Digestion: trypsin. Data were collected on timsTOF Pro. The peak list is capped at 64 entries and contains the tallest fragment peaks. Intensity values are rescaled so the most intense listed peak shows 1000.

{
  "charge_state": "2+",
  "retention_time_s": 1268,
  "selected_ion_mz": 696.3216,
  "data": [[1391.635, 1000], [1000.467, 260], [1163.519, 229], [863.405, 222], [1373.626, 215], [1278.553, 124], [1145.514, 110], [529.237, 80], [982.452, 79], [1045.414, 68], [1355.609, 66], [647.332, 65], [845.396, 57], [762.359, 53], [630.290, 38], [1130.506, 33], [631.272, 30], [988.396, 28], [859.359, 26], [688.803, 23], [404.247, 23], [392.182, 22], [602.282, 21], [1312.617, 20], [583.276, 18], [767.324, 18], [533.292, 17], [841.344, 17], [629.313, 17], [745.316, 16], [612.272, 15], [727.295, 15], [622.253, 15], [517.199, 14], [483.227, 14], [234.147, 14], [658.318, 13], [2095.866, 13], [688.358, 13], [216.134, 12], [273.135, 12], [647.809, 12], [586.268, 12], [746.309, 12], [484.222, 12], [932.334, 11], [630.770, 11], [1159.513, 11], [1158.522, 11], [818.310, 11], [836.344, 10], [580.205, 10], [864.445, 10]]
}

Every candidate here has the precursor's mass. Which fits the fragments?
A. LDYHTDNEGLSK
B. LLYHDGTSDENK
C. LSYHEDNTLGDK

A

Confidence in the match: very high
Fragment annotation: 216.134: y2-H2O | 234.147: y2 | 392.182: b3 | 404.247: y4 | 517.199: internal DYHT | 529.237: b4 | 533.292: y5 | 612.272: b5-H2O | 629.313: y6-H2O | 630.290: b5 | 630.770: y11-H2O^2 | 631.272: y11-NH3^2 | 647.332: y6 | 727.295: b6-H2O | 745.316: b6 | 762.359: y7 | 841.344: b7-H2O | 845.396: y8-H2O | 859.359: b7 | 863.405: y8 | 982.452: y9-H2O | 988.396: b8 | 1000.467: y9 | 1045.414: b9 | 1130.506: a10 | 1145.514: y10-H2O | 1158.522: b10 | 1163.519: y10 | 1278.553: y11 | 1391.635: prec